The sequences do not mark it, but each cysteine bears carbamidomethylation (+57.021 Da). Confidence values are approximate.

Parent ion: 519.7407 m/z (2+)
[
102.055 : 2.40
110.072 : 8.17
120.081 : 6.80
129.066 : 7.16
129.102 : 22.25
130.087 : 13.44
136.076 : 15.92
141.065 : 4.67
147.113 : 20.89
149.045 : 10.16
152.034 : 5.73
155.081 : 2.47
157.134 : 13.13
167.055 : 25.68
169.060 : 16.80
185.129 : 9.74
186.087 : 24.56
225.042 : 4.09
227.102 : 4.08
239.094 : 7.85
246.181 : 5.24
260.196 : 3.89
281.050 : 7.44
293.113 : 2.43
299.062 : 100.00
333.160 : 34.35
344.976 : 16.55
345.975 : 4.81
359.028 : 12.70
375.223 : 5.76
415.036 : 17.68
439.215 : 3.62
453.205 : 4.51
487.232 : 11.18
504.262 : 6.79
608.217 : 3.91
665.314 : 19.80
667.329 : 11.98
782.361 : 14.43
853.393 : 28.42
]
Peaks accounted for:
Imm-E: 102.055
y1-H2O: 129.102
y1-NH3: 130.087
Imm-Y: 136.076
y1: 147.113
b2-NH3: 169.060
b2: 186.087
y2: 246.181
y3: 375.223
y4: 504.262
y5: 667.329
y6: 782.361
y7: 853.393
Leading candidate: GQADYEEVK
Chance of being right: 99%
Modified residues: none
Calculated monoisotopic mass: 1037.4666 Da
Source protein: Homeobox protein cut-like 1 (CUX1, P39880)
Position in protein: 347-355
Protein's organism: Homo sapiens
Order not fixed by the main ion series: G1-Q2

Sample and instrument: Derived from Homo sapiens. Conditions of this sample: material: colorectal tissue, microdissected cells (FFPE); clinical group: cancer. The protease here was trypsin. Ion dissociation was performed by HCD.